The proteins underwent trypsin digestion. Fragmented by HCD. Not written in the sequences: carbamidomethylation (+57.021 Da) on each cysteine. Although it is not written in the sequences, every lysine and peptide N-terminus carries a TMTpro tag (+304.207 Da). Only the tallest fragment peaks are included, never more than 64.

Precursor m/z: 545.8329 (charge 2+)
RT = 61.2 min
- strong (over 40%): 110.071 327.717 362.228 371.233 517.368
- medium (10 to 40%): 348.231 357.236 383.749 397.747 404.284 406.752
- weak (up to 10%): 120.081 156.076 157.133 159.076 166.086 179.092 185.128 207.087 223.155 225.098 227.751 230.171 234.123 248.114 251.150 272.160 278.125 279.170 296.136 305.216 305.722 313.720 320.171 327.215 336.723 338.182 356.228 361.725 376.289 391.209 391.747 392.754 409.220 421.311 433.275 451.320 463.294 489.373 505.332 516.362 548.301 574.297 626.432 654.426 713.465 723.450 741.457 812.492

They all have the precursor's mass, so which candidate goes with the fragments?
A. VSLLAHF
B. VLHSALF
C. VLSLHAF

B
Matched b and y ion counts: 3 for A, 11 for B and 5 for C.

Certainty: 0.95
Ion assignments: 166.086: y1; 279.170: y2; 574.297: y5; 404.284: b1; 517.368: b2; 654.426: b3; 741.457: b4; 371.233: b4(2+); 812.492: b5; 406.752: b5(2+); 463.294: b6(2+); 723.450: b4-H2O; 362.228: b4-H2O(2+); 397.747: b5-H2O(2+); 376.289: a1; 489.373: a2; 626.432: a3; 713.465: a4; 157.133: AL-CO internal; 159.076: SA internal; 185.128: AL internal; 207.087: HS-H2O internal; 223.155: LH-CO internal; 225.098: HS internal; 251.150: LH internal; 272.160: SAL internal; 278.125: HSA-H2O internal; 296.136: HSA internal; 320.171: LHS-H2O internal; 338.182: LHS internal; 409.220: LHSA internal; 110.071: immonium H; 120.081: immonium F; 305.216: cleaved tag